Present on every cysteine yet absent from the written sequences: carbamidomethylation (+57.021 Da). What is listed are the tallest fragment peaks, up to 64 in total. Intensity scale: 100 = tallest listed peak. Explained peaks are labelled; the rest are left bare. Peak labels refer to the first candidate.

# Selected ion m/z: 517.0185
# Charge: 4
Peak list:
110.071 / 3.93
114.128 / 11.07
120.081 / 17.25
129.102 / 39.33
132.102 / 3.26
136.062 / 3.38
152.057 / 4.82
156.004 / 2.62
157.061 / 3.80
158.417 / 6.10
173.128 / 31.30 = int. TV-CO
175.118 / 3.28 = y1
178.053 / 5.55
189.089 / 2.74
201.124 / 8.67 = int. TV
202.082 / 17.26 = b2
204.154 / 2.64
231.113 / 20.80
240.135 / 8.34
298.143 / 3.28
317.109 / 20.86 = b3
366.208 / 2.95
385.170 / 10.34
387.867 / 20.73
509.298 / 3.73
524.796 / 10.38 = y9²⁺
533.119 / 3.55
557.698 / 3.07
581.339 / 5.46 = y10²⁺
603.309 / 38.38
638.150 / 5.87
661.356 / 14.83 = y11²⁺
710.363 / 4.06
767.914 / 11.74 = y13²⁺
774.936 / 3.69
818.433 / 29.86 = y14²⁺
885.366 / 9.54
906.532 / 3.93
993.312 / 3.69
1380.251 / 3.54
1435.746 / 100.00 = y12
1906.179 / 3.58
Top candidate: SNDLTVNCLTGKKLTNMR - almost certain, 99%
PTMs: only the fixed ones; Theoretical neutral mass: 2064.0456 Da; Mass error: -0.3 ppm; Backbone bonds with an ion: 9 of 17; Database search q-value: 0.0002; Protein match: Large ribosomal subunit assembly factor BipA (bipA, P0A3B3)

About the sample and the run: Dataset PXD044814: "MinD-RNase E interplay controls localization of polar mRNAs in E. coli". Sample species: Escherichia coli. Minicells purified and lysed; anti-GFP pull-down of MS2-GFP-bound mRNA-protein complexes; on-bead trypsin digestion, C18 stage tips; nano-UPLC (Easy-nLC1000) 240-min gradient on Q Exactive Plus, HCD; MaxQuant/Perseus analysis. The protease here was trypsin. The spectra were recorded on Q Exactive Plus. Processing: isotope clusters collapsed and converted to charge 1; other peaks left as measured.